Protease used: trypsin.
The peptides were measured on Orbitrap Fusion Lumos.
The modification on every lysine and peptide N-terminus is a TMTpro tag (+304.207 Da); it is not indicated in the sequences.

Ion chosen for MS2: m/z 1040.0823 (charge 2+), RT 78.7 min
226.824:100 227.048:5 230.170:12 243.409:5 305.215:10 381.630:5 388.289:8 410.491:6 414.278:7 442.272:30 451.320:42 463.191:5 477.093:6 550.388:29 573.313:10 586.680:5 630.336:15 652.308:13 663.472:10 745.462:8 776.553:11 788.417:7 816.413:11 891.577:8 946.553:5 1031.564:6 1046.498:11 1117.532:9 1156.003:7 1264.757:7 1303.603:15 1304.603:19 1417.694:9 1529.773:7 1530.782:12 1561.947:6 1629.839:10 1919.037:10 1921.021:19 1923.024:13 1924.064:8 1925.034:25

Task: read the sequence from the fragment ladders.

The neutral mass of the precursor (m/z 1040.0823, 2+) is 2078.150 Da.

y series, C-terminal end first, starting from the mass of water plus a proton (19.018):
y1 451.320: +432.302 = K(+304.21)
y2 550.388: +99.068 = V
y3 663.472: +113.084 = L/I
y4 776.553: +113.081 = L/I
y5 891.577: +115.024 = D
Between the last y ion and the whole peptide (MH+): 1187.58 = unidentified residues

b fragments, read from the N-terminus, starting with one proton (1.007):
b1 442.272: +441.265 = H with the terminal +304.21
b2 573.313: +131.041 = M
b3 630.336: +57.023 = G
b4 816.413: +186.077 = W
b6 1046.498: +230.085 = possibly E + T (order not shown)
b7 1117.532: +71.034 = A
b? 1303.603: +186.071 = possibly W, or A + D, or E + G (order not shown)
b? 1529.773: +226.170 = a mass that would fit L/I + L/I
Remaining mass between the last b ion and MH+ - H2O: 531.37 = possibly K(+304.21) + V (order not shown)

Between the cleavages of b 1117.532 and y 891.577, by the precursor mass: 71.06 = A

Partial sequence: HMGW[gap 230.085]AADLLVK. Any L could be I.

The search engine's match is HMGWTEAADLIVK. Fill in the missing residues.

TE accounts for the 230.085 gap (calc. 230.090).
The peptide's calculated mass is 2078.148 Da.

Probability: 0.99
Peak labels: 451.320 = y1, 550.388 = y2, 663.472 = y3, 776.553 = y4, 891.577 = y5, 442.272 = b1, 573.313 = b2, 630.336 = b3, 816.413 = b4, 1046.498 = b6, 1117.532 = b7, 1303.603 = b9, 652.308 = b9²⁺, 1529.773 = b11, 414.278 = a1, 788.417 = a4, 1031.564 = parent-NH3²⁺, 305.215 = cleaved tag, 1304.603 = b9 isotope, 1530.782 = b11 isotope